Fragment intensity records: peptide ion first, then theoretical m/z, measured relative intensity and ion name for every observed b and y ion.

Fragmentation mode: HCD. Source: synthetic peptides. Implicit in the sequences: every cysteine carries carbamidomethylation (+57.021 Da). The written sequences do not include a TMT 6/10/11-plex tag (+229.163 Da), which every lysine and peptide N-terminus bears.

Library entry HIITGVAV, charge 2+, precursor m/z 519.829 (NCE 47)
118.086;14 y1|189.123;12 y2|347.726;2 b4^2|367.229;100 b1|
376.237;9 b5^2|480.313;63 b2|593.397;12 b3|694.445;6 b4|
751.466;13 b5

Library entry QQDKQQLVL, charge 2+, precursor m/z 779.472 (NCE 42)
231.170;5 y2|358.229;27 b1|479.790;13 b4^2|486.287;12 b2|
543.819;40 b5^2|601.314;56 b3|607.848;100 b6^2|664.390;27 b7^2|
713.925;6 b8^2|957.629;7 y6|1072.656;2 y7|1086.631;3 b5|
1200.715;2 y8

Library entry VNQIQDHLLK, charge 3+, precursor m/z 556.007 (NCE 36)
329.239;8 b1|370.255;15 y4^2|376.276;41 y1|427.768;4 y5^2|
443.282;10 b2|489.360;100 y2|491.798;2 y6^2|532.788;41 b7^2|
571.340;48 b3|589.330;10 b8^2|602.444;55 y3|645.872;2 b9^2|
669.391;3 y9^2|684.424;27 b4|739.503;14 y4|812.483;16 b5|
854.530;10 y5|927.510;62 b6|982.588;6 y6|1064.569;3 b7|
1095.672;1 y7

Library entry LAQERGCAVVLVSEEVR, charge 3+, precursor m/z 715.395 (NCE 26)
175.119;28 y1|274.187;100 y2|403.230;15 y3|414.250;15 b5^2|
522.777;9 b7^2|558.295;7 b8^2|607.829;16 b9^2|619.305;8 y5|
657.364;25 b10^2|671.393;12 b4|718.373;15 y6|763.440;32 b12^2|
806.956;12 b13^2|831.457;11 y7|871.477;26 b14^2|901.465;14 y16^2|
930.525;12 y8|935.998;84 b15^2|985.533;14 b16^2

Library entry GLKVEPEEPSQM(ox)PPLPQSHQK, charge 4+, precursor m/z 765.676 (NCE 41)
287.192;3 b1|321.200;6 y3^2|364.716;5 y4^2|376.276;25 y1|
379.270;7 b3^2|400.276;3 b2|428.746;1 y5^2|428.805;10 b4^2|
477.272;26 y6^2|493.326;54 b5^2|504.334;33 y2|533.814;1 y7^2|
541.852;7 b6^2|582.340;3 y8^2|606.374;45 b7^2|630.867;22 y9^2|
641.393;15 y3|670.895;100 b8^2|719.421;10 b9^2|728.425;21 y4|
757.534;6 b3|762.937;19 b10^2|826.967;17 b11^2|856.484;3 y5|
856.602;4 b4|900.484;3 b12^2|953.537;34 y6|985.645;14 b5|
1066.621;3 y7|1163.673;4 y8|1211.740;3 b7|1260.726;5 y9|
1340.783;7 b8

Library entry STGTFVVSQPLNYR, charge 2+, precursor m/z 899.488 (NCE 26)
175.119;27 y1|317.202;36 b1|338.182;12 y2|418.250;19 b2|
452.225;8 y3|475.271;12 b3|565.309;2 y4|576.319;24 b4|
662.362;45 y5|723.387;34 b5|790.421;13 y6|822.456;51 b6|
877.453;100 y7|921.524;46 b7|976.521;38 y8|1008.556;16 b8|
1075.589;23 y9|1136.615;42 b9|1222.658;17 y10|1323.706;9 y11|
1346.752;7 b11|1380.727;17 y12|1481.775;23 y13

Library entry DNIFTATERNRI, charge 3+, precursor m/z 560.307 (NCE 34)
132.102;1 y1|279.677;22 y4^2|288.203;2 y2|344.198;3 y5^2|
345.197;14 b1|394.722;2 y6^2|402.246;6 y3|430.241;3 y7^2|
459.240;55 b2|480.765;2 y8^2|554.299;40 y9^2|558.347;1 y4|
572.324;100 b3|610.841;3 y10^2|639.338;6 b9^2|667.862;24 y11^2|
696.359;8 b10^2|719.393;26 b4|788.437;2 y6|820.440;8 b5|
891.477;3 b6|992.525;1 b7|1121.568;2 b8